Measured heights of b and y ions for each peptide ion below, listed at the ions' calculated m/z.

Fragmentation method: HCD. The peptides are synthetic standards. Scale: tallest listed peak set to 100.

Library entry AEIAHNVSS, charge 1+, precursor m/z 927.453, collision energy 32
[636.310:100] <b6>
[522.267:67] <b5>
[735.378:55] <b7>
[543.252:49] <y5>
[314.171:20] <b3>
[822.410:13] <b8>
[201.087:12] <b2>
[614.289:11] <y6>
[385.208:10] <b4>
[727.373:7] <y7>

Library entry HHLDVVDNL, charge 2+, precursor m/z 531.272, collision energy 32
[602.305:100] <b5>
[275.125:43] <b2>
[503.236:38] <b4>
[816.400:34] <b7>
[701.373:28] <b6>
[408.704:14] <b7²⁺>
[930.443:13] <b8>
[388.209:11] <b3>
[246.145:10] <y2>
[301.656:10] <b5²⁺>
[132.102:8] <y1>
[252.122:6] <b4²⁺>
[351.190:5] <b6²⁺>
[361.172:3] <y3>
[465.725:1] <b8²⁺>

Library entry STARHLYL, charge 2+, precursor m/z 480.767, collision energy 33
[553.284:100] <b5>
[666.368:71] <b6>
[333.688:34] <b6²⁺>
[295.165:27] <y2>
[277.146:24] <b5²⁺>
[416.225:23] <b4>
[772.446:19] <y6>
[415.219:13] <b7²⁺>
[829.432:8] <b7>
[132.102:6] <y1>
[189.087:4] <b2>
[701.409:4] <y5>
[437.251:3] <y7²⁺>
[873.494:3] <y7>
[545.308:2] <y4>
[386.727:1] <y6²⁺>